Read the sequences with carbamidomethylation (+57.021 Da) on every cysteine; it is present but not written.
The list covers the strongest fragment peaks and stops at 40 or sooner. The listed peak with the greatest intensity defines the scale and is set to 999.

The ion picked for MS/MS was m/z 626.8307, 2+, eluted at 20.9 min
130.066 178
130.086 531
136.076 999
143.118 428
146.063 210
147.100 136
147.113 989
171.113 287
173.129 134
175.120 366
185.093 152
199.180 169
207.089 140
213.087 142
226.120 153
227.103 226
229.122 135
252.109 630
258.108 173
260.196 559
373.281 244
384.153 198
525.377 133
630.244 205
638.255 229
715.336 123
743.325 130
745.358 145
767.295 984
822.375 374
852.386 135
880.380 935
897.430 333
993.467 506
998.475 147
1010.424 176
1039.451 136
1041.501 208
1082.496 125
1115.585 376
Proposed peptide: HNEEQEIIIK
P(correct): 0.99
Modified residues: none | Monoisotopic mass: 1251.6459 Da | Mass error: +0.7 ppm | Share of listed intensity explained: 52% | Bond coverage: 7 of 9 | Observed mass: 1251.647 Da | Residues whose order the peaks leave open: E3-Q5
Matched peaks:
130.066 178 ?
130.086 531 y1-NH3
136.076 999 ?
143.118 428 ?
146.063 210 ?
147.100 136 ?
147.113 989 y1
171.113 287 ?
173.129 134 ?
175.120 366 ?
185.093 152 ?
199.180 169 ?
207.089 140 ?
213.087 142 ?
226.120 153 ?
227.103 226 ?
229.122 135 ?
252.109 630 b2
258.108 173 internal-EQ
260.196 559 y2
373.281 244 y3
384.153 198 b6²⁺
525.377 133 ?
630.244 205 ?
638.255 229 b5
715.336 123 ?
743.325 130 ?
745.358 145 ?
767.295 984 b6
822.375 374 ?
852.386 135 a7
880.380 935 b7
897.430 333 ?
993.467 506 b8
998.475 147 ?
1010.424 176 ?
1039.451 136 ?
1041.501 208 ?
1082.496 125 ?
1115.585 376 y9

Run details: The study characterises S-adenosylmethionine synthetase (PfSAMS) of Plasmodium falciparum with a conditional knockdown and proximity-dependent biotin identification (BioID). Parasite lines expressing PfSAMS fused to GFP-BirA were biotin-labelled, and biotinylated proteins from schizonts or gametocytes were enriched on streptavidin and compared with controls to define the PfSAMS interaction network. Recorded for this sample: organism: Plasmodium falciparum; strain: NF54; extract: streptavidin pull-down of biotinylated proteins; method: nanoLC-MS/MS Orbitrap Exploris 480 DDA positive mode. Digestion was done with trypsin. Fragmentation was done with HCD.